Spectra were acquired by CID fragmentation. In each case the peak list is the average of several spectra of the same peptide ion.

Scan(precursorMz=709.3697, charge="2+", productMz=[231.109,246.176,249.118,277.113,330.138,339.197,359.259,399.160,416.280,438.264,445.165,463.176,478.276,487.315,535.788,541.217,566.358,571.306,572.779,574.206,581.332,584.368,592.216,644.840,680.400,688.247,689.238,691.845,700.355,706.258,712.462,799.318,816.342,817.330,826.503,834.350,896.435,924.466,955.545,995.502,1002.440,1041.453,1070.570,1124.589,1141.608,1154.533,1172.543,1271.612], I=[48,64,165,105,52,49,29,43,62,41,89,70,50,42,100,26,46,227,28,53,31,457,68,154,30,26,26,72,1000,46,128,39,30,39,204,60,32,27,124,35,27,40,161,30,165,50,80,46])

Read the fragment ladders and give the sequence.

Precursor m/z 709.3697 at 2+ works out to 1416.725 Da neutral mass.

Start at 19.018 (water plus a proton) and follow the y series from the C-terminus:
y2 246.176: +227.158 = maybe A + R, or K + V; order not shown
y3 359.259: +113.083 = L/I
y4 416.280: +57.021 = G
y5 487.315: +71.035 = A
y6 584.368: +97.053 = P
y7 712.462: +128.094 = K
y8 826.503: +114.041 = N
y9 955.545: +129.042 = E
y10 1070.570: +115.025 = D
y11 1141.608: +71.038 = A
Final y -> MH+: 276.12 = maybe E + F; order not shown

b ions: N-terminus first, starting mass one proton (1.007):
b2 277.113: +276.106 = maybe E + F; order not shown
b? 463.176: +186.063 = maybe W, or A + D, or E + G; order not shown
b? 592.216: +129.040 = E
b? 706.258: +114.042 = N
b? 834.350: +128.092 = K
b? 1002.440: +168.090 = maybe A + P; order not shown
b? 1172.543: +170.103 = maybe A + V, or G + L/I; order not shown
b? 1271.612: +99.069 = V
Mass difference, last b ion to MH+ minus H2O: 128.11 = K

Sequence with mass gaps: [gap 276.106]ADENKPAGLVK. L stands for leucine or isoleucine, which have the same mass.

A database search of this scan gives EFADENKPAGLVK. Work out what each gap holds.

276.106 Da is EF, whose residues add up to 276.111.
Total: 1416.725 Da calculated, 1416.725 Da from the precursor.

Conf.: very high, 99%
Assignments: y2+ 246.18; a2+ 249.12; b2+ 277.11; b3-H2O+ 330.14; int(PAGL) 339.20; y3+ 359.26; y4+ 416.28; int(PAGLV) 438.26; b4-H2O+ 445.17; b4+ 463.18; y9++ 478.28; y5+ 487.32; y10++ 535.79; y11++ 571.31; b5-H2O+ 574.21; y6+ 584.37; b5+ 592.22; y12++ 644.84; b6-H2O+ 688.25; b6-NH3+ 689.24; precursor-H2O++ 700.36; b6+ 706.26; y7+ 712.46; b7-H2O+ 816.34; b7-NH3+ 817.33; y8+ 826.50; b7+ 834.35; y9+ 955.55; b9+ 1002.44; b10-H2O+ 1041.45; y10+ 1070.57; y11-NH3+ 1124.59; y11+ 1141.61; b11-H2O+ 1154.53; b11+ 1172.54; b12+ 1271.61